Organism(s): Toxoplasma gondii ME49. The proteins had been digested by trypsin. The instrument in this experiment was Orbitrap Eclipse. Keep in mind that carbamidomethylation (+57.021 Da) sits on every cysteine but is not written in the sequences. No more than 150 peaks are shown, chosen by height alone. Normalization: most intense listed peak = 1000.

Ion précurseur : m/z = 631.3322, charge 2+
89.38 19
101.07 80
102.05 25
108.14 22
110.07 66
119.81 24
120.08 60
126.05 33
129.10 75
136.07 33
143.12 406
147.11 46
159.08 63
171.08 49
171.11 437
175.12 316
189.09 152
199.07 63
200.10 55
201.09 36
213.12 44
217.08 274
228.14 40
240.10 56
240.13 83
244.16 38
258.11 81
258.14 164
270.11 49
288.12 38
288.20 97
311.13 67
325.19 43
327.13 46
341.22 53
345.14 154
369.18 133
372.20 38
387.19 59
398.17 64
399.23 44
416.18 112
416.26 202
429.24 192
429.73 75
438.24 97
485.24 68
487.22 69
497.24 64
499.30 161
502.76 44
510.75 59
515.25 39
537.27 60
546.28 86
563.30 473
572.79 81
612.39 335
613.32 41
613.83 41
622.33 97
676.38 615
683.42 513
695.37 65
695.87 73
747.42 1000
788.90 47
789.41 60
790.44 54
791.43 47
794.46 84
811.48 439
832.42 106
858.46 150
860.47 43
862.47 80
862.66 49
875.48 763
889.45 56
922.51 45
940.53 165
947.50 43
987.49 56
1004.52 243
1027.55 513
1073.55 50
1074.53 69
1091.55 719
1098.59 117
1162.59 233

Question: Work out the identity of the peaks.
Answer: 175.12 y1; 288.20 y2; 416.26 y3; 563.30 y4; 676.38 y5; 747.42 y6; 875.48 y7; 438.24 y7(2+); 1004.52 y8; 502.76 y8(2+); 1091.55 y9; 546.28 y9(2+); 1162.59 y10; 171.11 b2; 258.14 b3; 387.19 b4; 515.25 b5; 399.23 y3-NH3; 499.30 y4-CH4SO; 612.39 y5-CH4SO; 683.42 y6-CH4SO; 811.48 y7-CH4SO; 858.46 y7-NH3; 429.73 y7-NH3(2+); 940.53 y8-CH4SO; 987.49 y8-NH3; 1027.55 y9-CH4SO; 1073.55 y9-H2O; 1074.53 y9-NH3; 537.27 y9-H2O(2+); 1098.59 y10-CH4SO; 572.79 y10-H2O(2+); 240.13 b3-H2O; 369.18 b4-H2O; 497.24 b5-H2O; 143.12 a2; 622.33 parent-H2O(2+); 159.08 int(AS); 189.09 int(SE-CO); 199.07 int(SE-H2O); 200.10 int(QA); 217.08 int(SE); 240.10 int(EQ-H2O); 258.11 int(EQ); 270.11 int(ASE-H2O); 288.12 int(ASE); 327.13 int(SEQ-H2O); 345.14 int(SEQ); 416.18 int(ASEQ); 101.07 imm(Q); 102.05 imm(E)

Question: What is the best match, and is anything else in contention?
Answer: VASEQALM[Oxidation]QLR - 99%